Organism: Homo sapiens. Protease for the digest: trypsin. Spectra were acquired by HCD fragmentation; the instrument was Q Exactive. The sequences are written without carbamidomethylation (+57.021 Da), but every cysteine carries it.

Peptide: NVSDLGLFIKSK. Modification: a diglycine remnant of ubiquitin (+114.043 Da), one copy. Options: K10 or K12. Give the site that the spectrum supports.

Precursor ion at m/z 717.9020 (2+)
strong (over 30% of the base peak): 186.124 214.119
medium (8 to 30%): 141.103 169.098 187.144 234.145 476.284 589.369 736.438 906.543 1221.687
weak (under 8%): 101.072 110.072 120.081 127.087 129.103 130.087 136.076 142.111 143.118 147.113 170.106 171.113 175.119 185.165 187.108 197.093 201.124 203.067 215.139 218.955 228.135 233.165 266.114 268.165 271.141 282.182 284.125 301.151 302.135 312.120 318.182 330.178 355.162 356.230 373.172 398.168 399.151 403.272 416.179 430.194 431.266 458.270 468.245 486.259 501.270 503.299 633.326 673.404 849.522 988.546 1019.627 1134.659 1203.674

Modification site K10, peptide NVSDLGLFIK[+114.0429]SK. Ion evidence (y1 at 147.113 and y2 at 234.145) fits K10, not K12.

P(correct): 0.99
Explained peaks:
- 147.113: y1 +K
- 234.145: y2 +S
- 476.284: y3 +K[+114.0429]
- 589.369: y4 +I
- 736.438: y5 +F
- 849.522: y6 +L
- 906.543: y7 +G
- 1019.627: y8 +L
- 1134.659: y9 +D
- 1221.687: y10 +S
- 214.119: b2 +NV
- 301.151: b3 +S
- 416.179: b4 +D
- 129.103: y1-18
- 130.087: y1-17
- 458.270: y3-18
- 1203.674: y10-18
- 197.093: b2-17
- 284.125: b3-17
- 398.168: b4-18
- 399.151: b4-17
- 186.124: a2
- 143.118: int LG-28
- 169.098: int VS-18
- 171.113: int LG
- 187.108: int VS
- 203.067: int SD
- 302.135: int VSD
- 318.182: int GLF
- 330.178: int K[+114.0429]S
- 356.230: int IK[+114.0429]
- 373.172: int SDLG
- 431.266: int LGLF
- 503.299: int FIK[+114.0429]
- 120.081: imm. F